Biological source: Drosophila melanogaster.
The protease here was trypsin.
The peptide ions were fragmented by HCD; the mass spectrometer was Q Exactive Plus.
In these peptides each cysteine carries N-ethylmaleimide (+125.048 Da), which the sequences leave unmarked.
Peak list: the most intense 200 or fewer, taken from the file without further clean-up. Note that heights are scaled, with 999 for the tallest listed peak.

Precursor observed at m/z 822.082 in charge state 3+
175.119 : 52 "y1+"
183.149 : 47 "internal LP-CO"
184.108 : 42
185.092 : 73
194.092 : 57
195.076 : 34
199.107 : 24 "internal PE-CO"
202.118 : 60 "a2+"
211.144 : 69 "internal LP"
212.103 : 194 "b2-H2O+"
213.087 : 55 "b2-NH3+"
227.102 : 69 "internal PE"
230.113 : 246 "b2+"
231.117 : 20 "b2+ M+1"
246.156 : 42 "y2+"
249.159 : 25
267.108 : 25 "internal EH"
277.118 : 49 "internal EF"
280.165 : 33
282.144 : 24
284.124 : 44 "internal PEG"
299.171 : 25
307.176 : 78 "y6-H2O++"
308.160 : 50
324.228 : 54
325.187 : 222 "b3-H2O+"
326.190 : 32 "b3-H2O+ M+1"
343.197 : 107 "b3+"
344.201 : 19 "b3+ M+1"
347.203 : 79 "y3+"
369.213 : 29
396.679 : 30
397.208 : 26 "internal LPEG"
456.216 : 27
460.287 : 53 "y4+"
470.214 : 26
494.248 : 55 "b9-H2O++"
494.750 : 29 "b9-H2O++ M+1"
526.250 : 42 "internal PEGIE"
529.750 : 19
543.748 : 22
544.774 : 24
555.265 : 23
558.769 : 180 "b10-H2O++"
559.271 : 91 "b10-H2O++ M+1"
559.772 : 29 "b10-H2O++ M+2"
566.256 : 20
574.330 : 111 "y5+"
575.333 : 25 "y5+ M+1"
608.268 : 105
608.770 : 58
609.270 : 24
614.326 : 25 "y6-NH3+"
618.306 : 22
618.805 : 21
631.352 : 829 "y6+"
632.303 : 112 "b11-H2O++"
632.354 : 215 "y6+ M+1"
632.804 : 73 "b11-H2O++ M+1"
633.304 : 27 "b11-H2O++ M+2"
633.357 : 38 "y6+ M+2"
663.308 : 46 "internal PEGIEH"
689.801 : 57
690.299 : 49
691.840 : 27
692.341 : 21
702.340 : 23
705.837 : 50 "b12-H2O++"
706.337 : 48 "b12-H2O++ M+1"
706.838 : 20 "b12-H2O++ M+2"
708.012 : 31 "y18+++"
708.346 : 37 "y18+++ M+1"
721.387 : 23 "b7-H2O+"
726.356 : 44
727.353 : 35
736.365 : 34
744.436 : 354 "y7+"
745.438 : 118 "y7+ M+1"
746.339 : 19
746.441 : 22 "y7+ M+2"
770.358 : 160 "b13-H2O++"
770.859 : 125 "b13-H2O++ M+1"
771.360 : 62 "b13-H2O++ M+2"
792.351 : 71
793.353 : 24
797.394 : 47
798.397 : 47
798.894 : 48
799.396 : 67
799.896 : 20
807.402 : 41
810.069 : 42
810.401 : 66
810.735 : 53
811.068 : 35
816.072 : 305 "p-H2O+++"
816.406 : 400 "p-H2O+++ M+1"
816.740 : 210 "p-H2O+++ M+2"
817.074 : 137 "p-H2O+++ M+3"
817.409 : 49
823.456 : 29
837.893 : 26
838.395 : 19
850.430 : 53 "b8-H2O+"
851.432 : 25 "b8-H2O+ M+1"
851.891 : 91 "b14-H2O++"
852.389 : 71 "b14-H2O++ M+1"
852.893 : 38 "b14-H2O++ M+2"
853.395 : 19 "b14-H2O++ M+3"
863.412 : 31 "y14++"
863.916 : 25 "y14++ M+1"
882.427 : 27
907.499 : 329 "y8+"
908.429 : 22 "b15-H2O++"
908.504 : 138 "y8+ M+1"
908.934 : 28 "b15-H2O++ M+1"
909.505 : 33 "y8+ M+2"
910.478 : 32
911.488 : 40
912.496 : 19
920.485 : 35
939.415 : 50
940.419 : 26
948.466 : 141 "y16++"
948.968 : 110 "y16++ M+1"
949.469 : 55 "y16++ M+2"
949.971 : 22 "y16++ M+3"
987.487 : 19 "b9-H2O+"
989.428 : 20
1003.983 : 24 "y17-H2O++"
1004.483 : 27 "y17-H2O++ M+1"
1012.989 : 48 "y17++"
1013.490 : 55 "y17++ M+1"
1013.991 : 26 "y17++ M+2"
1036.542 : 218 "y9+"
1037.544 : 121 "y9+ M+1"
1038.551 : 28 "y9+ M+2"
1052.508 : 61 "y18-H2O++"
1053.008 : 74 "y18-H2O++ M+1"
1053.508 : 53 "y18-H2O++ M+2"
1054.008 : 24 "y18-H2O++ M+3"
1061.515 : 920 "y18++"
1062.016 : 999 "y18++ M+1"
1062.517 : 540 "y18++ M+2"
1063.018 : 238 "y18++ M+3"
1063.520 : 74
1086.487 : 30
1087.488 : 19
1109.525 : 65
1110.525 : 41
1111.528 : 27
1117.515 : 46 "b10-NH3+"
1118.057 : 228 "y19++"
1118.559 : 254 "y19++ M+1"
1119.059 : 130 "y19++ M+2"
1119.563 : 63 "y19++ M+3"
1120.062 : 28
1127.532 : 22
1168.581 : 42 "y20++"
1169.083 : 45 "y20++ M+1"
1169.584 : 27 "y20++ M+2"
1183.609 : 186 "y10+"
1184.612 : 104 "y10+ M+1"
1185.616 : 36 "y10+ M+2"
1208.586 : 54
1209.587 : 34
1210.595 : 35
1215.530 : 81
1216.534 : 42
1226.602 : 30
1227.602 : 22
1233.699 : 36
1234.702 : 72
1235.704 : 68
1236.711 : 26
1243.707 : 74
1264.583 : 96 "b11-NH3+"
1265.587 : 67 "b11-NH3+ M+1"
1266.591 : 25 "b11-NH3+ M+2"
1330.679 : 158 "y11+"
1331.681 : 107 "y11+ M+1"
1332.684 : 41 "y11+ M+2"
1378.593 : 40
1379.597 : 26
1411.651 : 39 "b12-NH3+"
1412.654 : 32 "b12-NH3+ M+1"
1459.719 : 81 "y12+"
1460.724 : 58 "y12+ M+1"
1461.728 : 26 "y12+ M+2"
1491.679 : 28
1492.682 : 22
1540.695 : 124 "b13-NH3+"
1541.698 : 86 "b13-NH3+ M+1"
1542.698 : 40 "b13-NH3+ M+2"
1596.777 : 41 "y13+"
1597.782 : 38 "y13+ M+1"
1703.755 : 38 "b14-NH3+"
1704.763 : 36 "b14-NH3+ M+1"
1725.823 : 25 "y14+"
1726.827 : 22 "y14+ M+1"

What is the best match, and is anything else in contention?
QTLPEGIEHEFFEYLGNLTAR [near certain]